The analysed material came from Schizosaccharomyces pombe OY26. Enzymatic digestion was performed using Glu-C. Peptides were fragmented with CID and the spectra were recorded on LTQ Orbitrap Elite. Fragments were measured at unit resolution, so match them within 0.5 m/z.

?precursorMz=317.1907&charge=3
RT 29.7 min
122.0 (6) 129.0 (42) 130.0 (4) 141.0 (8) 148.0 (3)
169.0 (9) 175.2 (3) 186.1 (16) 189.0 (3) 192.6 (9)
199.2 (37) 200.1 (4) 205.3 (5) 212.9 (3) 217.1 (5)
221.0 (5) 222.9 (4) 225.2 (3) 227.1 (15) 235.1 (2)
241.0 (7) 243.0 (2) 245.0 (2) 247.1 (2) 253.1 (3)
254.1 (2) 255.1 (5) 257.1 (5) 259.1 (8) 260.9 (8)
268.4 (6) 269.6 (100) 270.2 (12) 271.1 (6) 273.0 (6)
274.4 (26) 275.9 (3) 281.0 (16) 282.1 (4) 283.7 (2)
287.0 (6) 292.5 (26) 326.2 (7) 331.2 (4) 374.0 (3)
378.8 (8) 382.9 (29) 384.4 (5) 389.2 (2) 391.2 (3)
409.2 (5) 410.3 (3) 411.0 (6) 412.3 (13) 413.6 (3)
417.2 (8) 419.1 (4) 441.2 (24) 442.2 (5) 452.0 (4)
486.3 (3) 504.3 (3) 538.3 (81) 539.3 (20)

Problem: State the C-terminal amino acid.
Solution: E = glutamate.

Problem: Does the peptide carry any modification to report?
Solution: None.

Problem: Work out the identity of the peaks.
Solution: {"148.0": "y1", "441.2": "y3", "538.3": "y4", "269.6": "y4^2", "382.9": "y6^2", "186.1": "b2", "412.3": "b4", "169.0": "b2-NH3", "442.2": "y3 M+1", "539.3": "y4 M+1"}

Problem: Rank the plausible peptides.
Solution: GKIIPHRE
P(correct): 99%